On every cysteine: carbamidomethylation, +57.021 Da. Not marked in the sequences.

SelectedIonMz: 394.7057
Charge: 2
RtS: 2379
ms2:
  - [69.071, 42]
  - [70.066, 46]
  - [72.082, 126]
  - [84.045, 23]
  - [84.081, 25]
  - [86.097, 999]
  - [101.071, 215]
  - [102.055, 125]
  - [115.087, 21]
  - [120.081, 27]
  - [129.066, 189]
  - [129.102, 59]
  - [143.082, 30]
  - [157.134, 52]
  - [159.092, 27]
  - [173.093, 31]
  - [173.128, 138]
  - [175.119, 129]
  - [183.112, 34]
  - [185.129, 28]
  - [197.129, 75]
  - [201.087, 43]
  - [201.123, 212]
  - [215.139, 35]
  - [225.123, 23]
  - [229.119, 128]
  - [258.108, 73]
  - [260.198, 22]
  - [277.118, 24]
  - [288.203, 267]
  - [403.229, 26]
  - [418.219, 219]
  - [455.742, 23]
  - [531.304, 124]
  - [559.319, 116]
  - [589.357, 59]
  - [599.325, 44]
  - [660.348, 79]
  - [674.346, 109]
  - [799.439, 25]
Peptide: GAEIGWR (0.90)
Molecular formula: C35H53N11O10
Calculated monoisotopic mass: 787.3977 Da
Explained intensity: 56%
Residues the ladder does not order: G1-A2, G5-W6
Assigned peaks:
175.119,y1
418.219,y3
531.304,y4
660.348,y5
129.066,b2
258.108,b3
101.071,a2
173.093,AE-CO internal
201.087,AE internal
84.045,imm E-H2O
86.097,imm L/I
102.055,imm E
159.092,imm W

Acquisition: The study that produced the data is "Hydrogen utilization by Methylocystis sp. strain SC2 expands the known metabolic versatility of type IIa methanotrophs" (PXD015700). The material is from Methylocystis hydrogenophila. Recorded for this sample: strain: SC2; material: cells. Proteins were subjected to digestion with trypsin. Acquisition was done on Q Exactive.